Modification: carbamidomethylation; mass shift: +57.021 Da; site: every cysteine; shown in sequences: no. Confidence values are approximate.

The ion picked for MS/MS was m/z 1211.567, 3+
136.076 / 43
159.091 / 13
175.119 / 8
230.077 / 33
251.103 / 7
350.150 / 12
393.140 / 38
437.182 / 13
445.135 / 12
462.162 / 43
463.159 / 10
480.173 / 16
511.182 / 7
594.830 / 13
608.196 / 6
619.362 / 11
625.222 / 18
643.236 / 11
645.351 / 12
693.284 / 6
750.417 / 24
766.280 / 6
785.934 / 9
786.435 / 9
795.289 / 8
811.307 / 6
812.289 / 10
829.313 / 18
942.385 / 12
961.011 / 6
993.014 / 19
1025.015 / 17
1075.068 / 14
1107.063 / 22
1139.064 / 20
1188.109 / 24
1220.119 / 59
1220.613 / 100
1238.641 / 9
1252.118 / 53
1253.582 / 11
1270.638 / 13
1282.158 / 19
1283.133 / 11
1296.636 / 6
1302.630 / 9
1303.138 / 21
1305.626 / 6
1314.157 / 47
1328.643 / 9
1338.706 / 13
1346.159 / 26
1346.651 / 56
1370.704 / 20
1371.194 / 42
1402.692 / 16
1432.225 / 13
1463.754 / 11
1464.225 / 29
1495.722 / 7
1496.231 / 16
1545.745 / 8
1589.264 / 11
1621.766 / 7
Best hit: NDYSYWLSTPEPMPM[+15.9949]SM[+15.9949]APITGENIRPFISR (prob. 90%)
Mods: oxidation on M15 and oxidation on M17
Share of listed intensity explained: 72%
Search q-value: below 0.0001
Organism: Homo sapiens
Measured neutral mass: 3631.679 Da
Order taken from the database: N1-D2, P10-E11, P12-M13, P14-M17, P19-I20, G22-R26, P27-S30
Peak labels:
136.076  immonium Y
159.091  immonium W
175.119  y1
230.077  b2
251.103  internal YS
350.150  internal YW
393.140  b3
437.182  internal SYW
462.162  b4-H2O
480.173  b4
594.830  y10^2
619.362  y5
625.222  b5-H2O
643.236  b5
645.351  y11^2
750.417  y13^2
785.934  y14^2
786.435  y14^2 M+1
811.307  b6-H2O
812.289  b6-NH3
829.313  b6
993.014  y18-CH4SO^2
1025.015  y18^2
1107.063  y20-CH4SO^2
1139.064  y20^2
1220.119  y22-CH4SO^2
1220.613  y22-CH4SO^2 M+1
1252.118  y22^2
1270.638  y23-CH4SO^2
1302.630  y23^2
1303.138  y23^2 M+1
1314.157  y24-CH4SO^2
1346.159  y24^2
1346.651  y24^2 M+1
1402.692  y25^2
1495.722  y26^2
1496.231  y26^2 M+1

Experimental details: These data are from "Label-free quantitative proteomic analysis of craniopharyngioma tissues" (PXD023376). The material is from Homo sapiens. Enzyme used for proteolysis: trypsin. Setup: Q Exactive Plus, HCD.